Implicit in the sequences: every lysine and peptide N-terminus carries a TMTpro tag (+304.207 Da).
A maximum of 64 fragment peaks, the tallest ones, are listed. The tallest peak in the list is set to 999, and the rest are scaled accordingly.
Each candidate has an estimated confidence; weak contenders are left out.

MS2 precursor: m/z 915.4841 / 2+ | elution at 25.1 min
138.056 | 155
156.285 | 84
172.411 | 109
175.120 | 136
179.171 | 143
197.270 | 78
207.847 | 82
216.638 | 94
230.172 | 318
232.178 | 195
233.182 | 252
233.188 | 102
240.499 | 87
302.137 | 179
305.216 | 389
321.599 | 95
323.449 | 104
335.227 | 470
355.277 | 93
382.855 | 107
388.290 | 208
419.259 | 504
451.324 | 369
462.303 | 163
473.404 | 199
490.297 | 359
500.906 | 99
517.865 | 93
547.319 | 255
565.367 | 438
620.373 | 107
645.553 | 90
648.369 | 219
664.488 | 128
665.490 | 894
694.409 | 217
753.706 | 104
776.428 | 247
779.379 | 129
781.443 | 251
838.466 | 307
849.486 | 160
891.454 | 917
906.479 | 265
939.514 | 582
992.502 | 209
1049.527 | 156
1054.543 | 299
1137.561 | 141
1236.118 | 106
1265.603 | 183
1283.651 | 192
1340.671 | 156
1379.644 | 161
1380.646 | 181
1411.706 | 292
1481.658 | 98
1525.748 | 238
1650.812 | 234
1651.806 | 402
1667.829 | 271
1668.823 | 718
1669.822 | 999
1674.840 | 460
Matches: {"NAGTQDTGSENK": "99%"}
PTMs: only the fixed ones
Chemical formula: C62[13C]14H126N18[15N]4O29
Calculated monoisotopic mass: 1828.9412 Da
Precursor mass error: +6.8 ppm
Share of listed intensity explained: 46%
Bond coverage: 11 of 11
Protein: FERM and PDZ domain-containing protein 4 (Frmpd4, A2AFR3)
Residues: 530-541
Species: Mus musculus
Order taken from the database: none
Peak identities: intact tag = 305.216, b1 = 419.259, y1 = 451.324, a2 = 462.303, b2 = 490.297, b3 = 547.319, y2 = 565.367, a4 = 620.373, b4 = 648.369, y3 = 694.409, b5 = 776.428, y4 = 781.443, y5 = 838.466, b6 = 891.454, p-H2O 2+ = 906.479, y6 = 939.514, b7 = 992.502, b8 = 1049.527, y7 = 1054.543, b10 = 1265.603, y9 = 1283.651, y10 = 1340.671, b11 = 1379.644, b11 iso1 = 1380.646, y11 = 1411.706

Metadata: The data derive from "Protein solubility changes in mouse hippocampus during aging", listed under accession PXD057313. Sample from Mus musculus. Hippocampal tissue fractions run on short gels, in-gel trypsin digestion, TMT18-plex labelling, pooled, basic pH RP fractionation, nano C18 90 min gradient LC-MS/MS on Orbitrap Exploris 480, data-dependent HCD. Sample details: run type: fraction series; material: hippocampus; fraction: 27. Digestion was done with trypsin. Precursors were fragmented using HCD; instrument: Orbitrap Exploris 480.